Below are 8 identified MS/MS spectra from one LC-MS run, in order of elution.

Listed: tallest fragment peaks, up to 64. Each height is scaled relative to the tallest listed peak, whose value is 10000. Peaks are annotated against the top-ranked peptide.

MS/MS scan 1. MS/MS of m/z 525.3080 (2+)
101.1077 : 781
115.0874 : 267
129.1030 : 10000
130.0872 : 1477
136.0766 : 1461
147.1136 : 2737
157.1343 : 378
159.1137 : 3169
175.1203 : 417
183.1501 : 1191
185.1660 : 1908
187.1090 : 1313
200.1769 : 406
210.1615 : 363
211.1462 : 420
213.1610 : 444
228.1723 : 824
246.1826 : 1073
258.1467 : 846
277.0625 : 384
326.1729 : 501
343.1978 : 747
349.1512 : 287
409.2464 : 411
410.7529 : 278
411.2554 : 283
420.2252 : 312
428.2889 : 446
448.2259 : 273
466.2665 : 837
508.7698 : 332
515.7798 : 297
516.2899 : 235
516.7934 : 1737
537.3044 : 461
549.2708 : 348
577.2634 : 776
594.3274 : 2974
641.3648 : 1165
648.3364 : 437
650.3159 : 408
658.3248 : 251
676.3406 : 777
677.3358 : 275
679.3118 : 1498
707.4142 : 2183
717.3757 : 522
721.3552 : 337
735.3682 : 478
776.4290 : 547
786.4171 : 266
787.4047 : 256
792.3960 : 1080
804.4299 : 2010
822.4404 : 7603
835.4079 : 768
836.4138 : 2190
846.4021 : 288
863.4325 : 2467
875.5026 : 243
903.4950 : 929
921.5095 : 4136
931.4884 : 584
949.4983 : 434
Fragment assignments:
a1: 101.1077
y1-H2O: 129.1030
y1-NH3: 130.0872
Imm-Y: 136.0766
y1: 147.1136
a2: 200.1769
b2-H2O: 210.1615
b2-NH3: 211.1462
b2: 228.1723
y2: 246.1826
b3-NH3: 326.1729
b3: 343.1978
int. GAGY: 349.1512
y3: 409.2464
y4: 466.2665
precursor-NH3^2+: 516.7934
y5: 537.3044
y6: 594.3274
b7: 641.3648
y7: 707.4142
a8: 776.4290
b8-H2O: 786.4171
b8-NH3: 787.4047
b8: 804.4299
y8: 822.4404
a9: 875.5026
b9: 903.4950
y9: 921.5095
Potential peptides:
- KVDIGAGYVK - 0.99
Chemical formula: C48H80N12O14; Explained intensity: 64%; Backbone bonds with an ion: 9 of 9; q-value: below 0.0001
Likely also present: SVALSQDAMK, 2+, precursor 525.27. Ions: b2 187.1090, b3 258.1467, y6 679.3118, y7 792.3960, y8 863.4325

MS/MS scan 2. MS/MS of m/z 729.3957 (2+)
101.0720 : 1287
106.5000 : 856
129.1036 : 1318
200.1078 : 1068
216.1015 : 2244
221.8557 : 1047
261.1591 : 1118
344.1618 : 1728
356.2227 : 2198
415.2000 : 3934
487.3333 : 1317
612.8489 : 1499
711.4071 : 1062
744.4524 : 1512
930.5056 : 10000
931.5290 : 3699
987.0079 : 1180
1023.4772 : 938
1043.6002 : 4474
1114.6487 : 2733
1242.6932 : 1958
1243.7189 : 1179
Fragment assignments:
Imm-Q: 101.0720
int. QA: 200.1078
b2: 216.1015
b3: 344.1618
b4: 415.2000
y12-H2O^2+: 612.8489
y7: 744.4524
y10: 1043.6002
y11: 1114.6487
y12: 1242.6932
Potential peptides:
- SQQAIGEAQTVAVR - 0.90
Chemical formula: C60H104N20O22; Explained intensity: 46%; Backbone bonds with an ion: 4 of 13; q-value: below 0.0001

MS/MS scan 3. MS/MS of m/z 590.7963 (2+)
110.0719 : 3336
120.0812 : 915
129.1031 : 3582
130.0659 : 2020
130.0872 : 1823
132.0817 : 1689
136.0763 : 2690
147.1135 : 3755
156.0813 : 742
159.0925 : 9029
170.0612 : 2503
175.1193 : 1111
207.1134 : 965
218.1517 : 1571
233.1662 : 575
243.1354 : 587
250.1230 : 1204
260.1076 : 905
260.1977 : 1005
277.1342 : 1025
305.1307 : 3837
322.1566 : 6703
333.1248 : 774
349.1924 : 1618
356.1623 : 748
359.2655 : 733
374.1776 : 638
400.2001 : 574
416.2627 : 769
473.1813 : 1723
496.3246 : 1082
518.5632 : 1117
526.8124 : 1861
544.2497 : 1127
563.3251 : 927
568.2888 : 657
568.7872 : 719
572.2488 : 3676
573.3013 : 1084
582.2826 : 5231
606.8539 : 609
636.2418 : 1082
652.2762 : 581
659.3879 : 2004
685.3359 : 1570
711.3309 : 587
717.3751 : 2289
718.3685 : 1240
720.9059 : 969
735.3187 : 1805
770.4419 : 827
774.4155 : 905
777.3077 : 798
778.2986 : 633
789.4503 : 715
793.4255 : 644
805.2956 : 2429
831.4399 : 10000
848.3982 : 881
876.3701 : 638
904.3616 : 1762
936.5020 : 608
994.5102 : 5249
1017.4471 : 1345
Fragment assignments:
Imm-H: 110.0719
y1-H2O: 129.1031
y1-NH3: 130.0872
Imm-Y: 136.0763
y1: 147.1135
Imm-W: 159.0925
y2: 260.1977
a2: 322.1566
y3: 359.2655
int. YHV: 400.2001
int. GDYH: 473.1813
y4: 496.3246
precursor-NH3^2+: 582.2826
y5: 659.3879
y6: 774.4155
y7: 831.4399
y8: 994.5102
Potential peptides:
- WYGDYHVLK - 0.99
Chemical formula: C58H77N13O14; Explained intensity: 51%; Backbone bonds with an ion: 8 of 8; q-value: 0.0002

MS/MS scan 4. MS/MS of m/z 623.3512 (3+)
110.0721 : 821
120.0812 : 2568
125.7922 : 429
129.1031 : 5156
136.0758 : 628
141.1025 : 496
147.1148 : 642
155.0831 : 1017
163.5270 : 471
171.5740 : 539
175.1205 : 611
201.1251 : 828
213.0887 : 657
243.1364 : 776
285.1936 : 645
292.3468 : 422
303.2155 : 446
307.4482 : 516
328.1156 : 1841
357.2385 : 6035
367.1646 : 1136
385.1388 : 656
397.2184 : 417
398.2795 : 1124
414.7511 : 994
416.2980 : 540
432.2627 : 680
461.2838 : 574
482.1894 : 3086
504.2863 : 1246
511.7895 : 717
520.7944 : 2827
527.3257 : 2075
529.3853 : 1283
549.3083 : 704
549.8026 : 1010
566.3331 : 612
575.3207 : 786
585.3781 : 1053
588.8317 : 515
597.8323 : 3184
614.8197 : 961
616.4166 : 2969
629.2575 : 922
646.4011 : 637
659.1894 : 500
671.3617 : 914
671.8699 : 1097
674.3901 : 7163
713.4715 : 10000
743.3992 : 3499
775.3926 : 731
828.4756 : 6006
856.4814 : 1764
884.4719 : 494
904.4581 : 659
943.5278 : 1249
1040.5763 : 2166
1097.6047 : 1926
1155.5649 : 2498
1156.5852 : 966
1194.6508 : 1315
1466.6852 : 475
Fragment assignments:
Imm-F: 120.0812
y1-H2O: 129.1031
y1: 147.1148
int. PG: 155.0831
int. SL: 201.1251
int. PD: 213.0887
int. IE: 243.1364
b3: 285.1936
y2: 303.2155
int. PDD: 328.1156
y6^2+: 357.2385
int. PGPD: 367.1646
int. GPDD: 385.1388
b4: 398.2795
y7^2+: 414.7511
y3: 416.2980
int. PGPDD: 482.1894
y9-H2O^2+: 511.7895
y9^2+: 520.7944
b5: 527.3257
y4: 529.3853
y10^2+: 549.3083
y11-H2O^2+: 588.8317
y11^2+: 597.8323
y5: 616.4166
y12^2+: 671.3617
b6: 674.3901
y6: 713.4715
b8: 828.4756
y8: 943.5278
y9: 1040.5763
y10: 1097.6047
b11: 1155.5649
y11: 1194.6508
Potential peptides:
- KGVIEFPGPDDPSLLRK - 0.99
Chemical formula: C85H138N22O25; Explained intensity: 76%; Backbone bonds with an ion: 14 of 16; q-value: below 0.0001

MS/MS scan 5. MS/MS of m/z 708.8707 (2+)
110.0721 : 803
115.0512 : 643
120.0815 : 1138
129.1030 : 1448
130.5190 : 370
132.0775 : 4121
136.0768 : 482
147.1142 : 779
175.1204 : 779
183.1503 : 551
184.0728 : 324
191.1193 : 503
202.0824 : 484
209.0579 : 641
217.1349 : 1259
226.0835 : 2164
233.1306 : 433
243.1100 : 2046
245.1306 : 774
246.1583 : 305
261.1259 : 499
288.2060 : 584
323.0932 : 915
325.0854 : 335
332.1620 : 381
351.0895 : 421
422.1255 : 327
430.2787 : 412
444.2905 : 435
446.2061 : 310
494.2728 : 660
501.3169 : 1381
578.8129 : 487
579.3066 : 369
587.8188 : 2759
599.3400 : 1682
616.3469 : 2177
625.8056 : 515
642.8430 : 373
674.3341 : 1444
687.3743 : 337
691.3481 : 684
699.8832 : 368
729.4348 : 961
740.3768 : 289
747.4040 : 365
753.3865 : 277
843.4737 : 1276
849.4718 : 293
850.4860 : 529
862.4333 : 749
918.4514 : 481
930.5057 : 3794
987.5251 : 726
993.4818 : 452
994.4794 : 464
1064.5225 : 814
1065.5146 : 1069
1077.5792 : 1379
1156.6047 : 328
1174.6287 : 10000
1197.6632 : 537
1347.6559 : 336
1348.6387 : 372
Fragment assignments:
Imm-F: 120.0815
y1: 175.1204
int. SN-H2O: 184.0728
int. SN: 202.0824
int. PF-CO: 217.1349
b2-NH3: 226.0835
b2: 243.1100
int. PF: 245.1306
y2: 246.1583
int. PFS: 332.1620
y4: 430.2787
int. PFSN: 446.2061
y5: 501.3169
y11-H2O^2+: 578.8129
y11-NH3^2+: 579.3066
y11^2+: 587.8188
y6: 616.3469
y12-H2O^2+: 642.8430
y7: 729.4348
y8: 843.4737
y9: 930.5057
y10: 1077.5792
y11-H2O: 1156.6047
y11: 1174.6287
Potential peptides:
- NQPFSNIDAAIAR - 0.99
Chemical formula: C61H97N19O20; Explained intensity: 56%; Backbone bonds with an ion: 10 of 12; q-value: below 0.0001

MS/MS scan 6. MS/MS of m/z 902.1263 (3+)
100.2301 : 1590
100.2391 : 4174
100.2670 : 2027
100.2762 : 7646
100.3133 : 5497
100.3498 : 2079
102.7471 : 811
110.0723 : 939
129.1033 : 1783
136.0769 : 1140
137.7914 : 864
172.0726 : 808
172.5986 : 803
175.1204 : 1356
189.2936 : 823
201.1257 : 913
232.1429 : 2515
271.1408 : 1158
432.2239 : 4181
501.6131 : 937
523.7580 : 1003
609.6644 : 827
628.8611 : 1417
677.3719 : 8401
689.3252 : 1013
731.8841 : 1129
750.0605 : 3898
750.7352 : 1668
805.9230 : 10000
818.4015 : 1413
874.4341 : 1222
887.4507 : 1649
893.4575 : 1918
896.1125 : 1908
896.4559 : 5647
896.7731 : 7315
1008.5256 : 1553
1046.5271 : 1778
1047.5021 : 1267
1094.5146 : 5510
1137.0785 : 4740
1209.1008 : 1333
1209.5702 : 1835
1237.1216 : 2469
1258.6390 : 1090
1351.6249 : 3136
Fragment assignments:
Imm-Y: 136.0769
b2: 172.0726
y1: 175.1204
int. VT: 201.1257
y2: 232.1429
b3: 271.1408
y4: 432.2239
b13^2+: 677.3719
y7: 689.3252
b16^2+: 805.9230
b17^2+: 887.4507
precursor-H2O^3+: 896.1125
precursor-NH3^3+: 896.4559
b19^2+: 1008.5256
y20^2+: 1046.5271
y10: 1094.5146
b22^2+: 1137.0785
y23-NH3^2+: 1209.1008
y11: 1209.5702
b24^2+: 1237.1216
y24-NH3^2+: 1258.6390
y13: 1351.6249
Potential peptides:
- NGVADRVTVVRADAADYLEAADAEGR - 0.90
Chemical formula: C112H182N36O42; Explained intensity: 55%; Backbone bonds with an ion: 11 of 25; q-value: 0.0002

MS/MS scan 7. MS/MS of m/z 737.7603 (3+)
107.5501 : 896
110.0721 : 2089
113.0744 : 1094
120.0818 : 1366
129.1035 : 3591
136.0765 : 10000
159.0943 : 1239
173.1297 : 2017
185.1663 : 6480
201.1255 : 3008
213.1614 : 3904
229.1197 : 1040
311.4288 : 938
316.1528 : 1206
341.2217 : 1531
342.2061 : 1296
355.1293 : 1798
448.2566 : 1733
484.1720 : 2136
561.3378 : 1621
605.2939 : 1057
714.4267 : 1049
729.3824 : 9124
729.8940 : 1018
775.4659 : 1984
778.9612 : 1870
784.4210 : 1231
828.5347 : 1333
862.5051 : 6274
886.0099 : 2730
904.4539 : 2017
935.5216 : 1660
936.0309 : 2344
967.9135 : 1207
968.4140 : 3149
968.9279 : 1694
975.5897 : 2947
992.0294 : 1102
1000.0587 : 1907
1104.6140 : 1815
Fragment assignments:
y1-H2O: 129.1035
a2: 185.1663
b2: 213.1614
b3: 342.2061
y13^2+: 714.4267
y14^2+: 778.9612
b7: 784.4210
y16^2+: 886.0099
y17^2+: 935.5216
y17^2+ isotope: 936.0309
y18^2+: 1000.0587
Potential peptides:
- IVEVDVEGNSILDKEVVILK - 0.90
Chemical formula: C99H171N23O33; Explained intensity: 29%; Backbone bonds with an ion: 5 of 19; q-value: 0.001
Likely also present: QNEELSTLLSSVR, 2+, precursor 738.39. Ions: y4 448.2566, y5 561.3378, y8 862.5051, y9 975.5897

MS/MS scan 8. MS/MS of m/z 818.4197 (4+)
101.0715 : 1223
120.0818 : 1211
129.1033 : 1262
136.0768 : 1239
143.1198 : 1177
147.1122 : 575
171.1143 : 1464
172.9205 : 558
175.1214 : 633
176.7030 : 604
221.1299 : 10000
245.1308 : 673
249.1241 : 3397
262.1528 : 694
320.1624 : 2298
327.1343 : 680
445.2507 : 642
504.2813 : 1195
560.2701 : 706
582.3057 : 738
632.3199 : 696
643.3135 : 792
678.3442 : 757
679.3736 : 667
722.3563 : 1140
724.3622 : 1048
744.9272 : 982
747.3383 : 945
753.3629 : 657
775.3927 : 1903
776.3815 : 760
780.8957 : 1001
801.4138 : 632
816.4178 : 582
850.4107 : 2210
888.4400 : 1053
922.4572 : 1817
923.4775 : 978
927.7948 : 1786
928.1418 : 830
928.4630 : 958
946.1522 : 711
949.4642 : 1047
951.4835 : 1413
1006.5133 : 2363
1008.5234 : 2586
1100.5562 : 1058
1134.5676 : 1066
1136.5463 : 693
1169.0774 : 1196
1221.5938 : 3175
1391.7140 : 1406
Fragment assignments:
Imm-Q: 101.0715
Imm-F: 120.0818
Imm-Y: 136.0768
int. AV-CO: 143.1198
int. AV: 171.1143
y1: 175.1214
a2: 221.1299
y2-NH3: 245.1308
b2: 249.1241
y2: 262.1528
b3: 320.1624
int. PFTV: 445.2507
y4: 504.2813
int. PFTVH: 582.3057
y6: 722.3563
y7: 850.4107
y24^3+: 927.7948
y8: 949.4642
y25^3+: 951.4835
y9: 1006.5133
y19^2+: 1100.5562
y10: 1134.5676
y20^2+: 1169.0774
y11: 1221.5938
Potential peptides:
- TFAVAPFTVHGPEKYQYLSQGVQSMLESR - 0.99
Chemical formula: C148H224N38O44S; Explained intensity: 62%; Backbone bonds with an ion: 15 of 28; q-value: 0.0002

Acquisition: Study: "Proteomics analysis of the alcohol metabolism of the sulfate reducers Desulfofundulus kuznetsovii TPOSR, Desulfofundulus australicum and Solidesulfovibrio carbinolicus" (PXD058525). Mid-exponential cells pelleted, sonicated, reduced (DTT), urea-denatured, acrylamide-alkylated, protein aggregation capture on magnetic beads, on-bead trypsin digestion, C8 cleanup; label-free nLC-MS/MS on Orbitrap Exploris 480. Experimental condition: material: cells; genotype: wild type; treatment: electron donor: ethanol; dose: 20 mM; medium: sulfate basal medium with cobalt and vitamin B12; time: mid-exponential phase. Protein digestion was performed with trypsin. Data were collected with HCD fragmentation on Orbitrap Exploris 480.